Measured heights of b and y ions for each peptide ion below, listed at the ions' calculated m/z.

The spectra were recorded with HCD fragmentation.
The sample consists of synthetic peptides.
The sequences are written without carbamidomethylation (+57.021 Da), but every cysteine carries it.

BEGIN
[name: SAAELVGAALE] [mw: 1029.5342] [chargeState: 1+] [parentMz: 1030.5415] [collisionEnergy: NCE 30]
(159.076 | 12.0) = b2
(230.114 | 21.0) = b3
(261.145 | 14.0) = y2
(359.156 | 76.0) = b4
(472.240 | 100.0) = b5
(571.309 | 33.0) = b6
(628.330 | 33.0) = b7
(699.367 | 46.0) = b8
(770.404 | 42.0) = b9
END

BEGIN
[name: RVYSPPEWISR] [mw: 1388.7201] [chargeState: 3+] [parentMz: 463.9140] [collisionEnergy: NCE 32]
(175.119 | 13.0) = y1
(253.640 | 1.0) = b4^2
(256.177 | 2.0) = b2
(262.151 | 11.0) = y2
(302.166 | 3.0) = b5^2
(375.235 | 20.0) = y3
(394.208 | 4.0) = y6^2
(419.240 | 10.0) = b3
(442.735 | 8.0) = y7^2
(506.272 | 100.0) = b4
(561.314 | 44.0) = y4
(603.325 | 2.0) = b5
(690.357 | 24.0) = y5
(787.410 | 43.0) = y6
(829.420 | 16.0) = b7
(884.462 | 1.0) = y7
(1015.500 | 1.0) = b8
END

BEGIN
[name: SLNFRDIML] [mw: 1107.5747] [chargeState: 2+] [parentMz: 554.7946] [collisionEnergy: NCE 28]
(132.102 | 29.0) = y1
(201.123 | 25.0) = b2
(263.142 | 25.0) = y2
(315.166 | 4.0) = b3
(367.185 | 3.0) = b6^2
(423.727 | 2.0) = b7^2
(618.336 | 7.0) = b5
(647.354 | 10.0) = y5
(733.363 | 25.0) = b6
(794.423 | 20.0) = y6
(846.447 | 92.0) = b7
(908.466 | 100.0) = y7
(977.487 | 63.0) = b8
END

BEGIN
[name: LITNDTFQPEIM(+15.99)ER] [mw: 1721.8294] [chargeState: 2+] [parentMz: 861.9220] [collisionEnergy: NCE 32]
(175.119 | 8.0) = y1
(227.175 | 22.0) = b2
(304.162 | 4.0) = y2
(328.223 | 7.0) = b3
(451.197 | 10.0) = y3
(557.293 | 4.0) = b5
(564.281 | 8.0) = y4
(658.341 | 2.0) = b6
(693.324 | 4.0) = y5
(790.376 | 100.0) = y6
(805.409 | 2.0) = b7
(918.435 | 22.0) = y7
(933.468 | 1.0) = b8
(1065.503 | 20.0) = y8
(1166.551 | 11.0) = y9
(1281.578 | 8.0) = y10
(1395.621 | 6.0) = y11
(1496.669 | 11.0) = y12
END